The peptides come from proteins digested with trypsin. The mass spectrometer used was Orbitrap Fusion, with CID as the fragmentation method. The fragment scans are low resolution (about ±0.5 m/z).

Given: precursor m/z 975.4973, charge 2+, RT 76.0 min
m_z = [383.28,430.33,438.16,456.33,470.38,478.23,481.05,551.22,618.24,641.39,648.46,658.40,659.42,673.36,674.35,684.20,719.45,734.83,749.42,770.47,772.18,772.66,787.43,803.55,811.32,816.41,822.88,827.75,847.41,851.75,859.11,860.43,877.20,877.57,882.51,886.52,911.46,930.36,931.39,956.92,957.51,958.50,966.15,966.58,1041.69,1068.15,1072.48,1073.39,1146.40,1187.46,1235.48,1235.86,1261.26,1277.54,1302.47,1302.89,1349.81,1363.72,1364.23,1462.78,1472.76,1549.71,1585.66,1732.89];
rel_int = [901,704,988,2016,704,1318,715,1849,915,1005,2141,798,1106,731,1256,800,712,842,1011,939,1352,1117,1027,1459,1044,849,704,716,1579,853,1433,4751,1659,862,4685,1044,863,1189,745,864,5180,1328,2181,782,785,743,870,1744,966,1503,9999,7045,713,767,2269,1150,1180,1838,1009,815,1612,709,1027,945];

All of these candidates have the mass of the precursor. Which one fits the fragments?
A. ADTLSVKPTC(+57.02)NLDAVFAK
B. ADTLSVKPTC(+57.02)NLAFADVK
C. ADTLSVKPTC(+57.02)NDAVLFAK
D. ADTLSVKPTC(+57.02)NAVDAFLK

Selected: C, ADTLSVKPTC(+57.02)NDAVLFAK.

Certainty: confident
Peak annotations:
ion	m/z
y_11	1235.48
y_8-NH3	860.43
y_16^2	882.51
b_12	1302.47
y_6	648.46
y_12	1363.72
b_10	1073.39
y_8	877.20
b_14	1472.76
b_11	1187.46
y_4	478.23
b_15	1585.66
b_16	1732.89
y_11^2	618.24
b_4-H2O	383.28
y_13	1462.78
prec-H2O^2	966.58
y_12-H2O^2	673.36
y_14	1549.71
b_5-H2O	470.38
y_15-H2O^2	822.88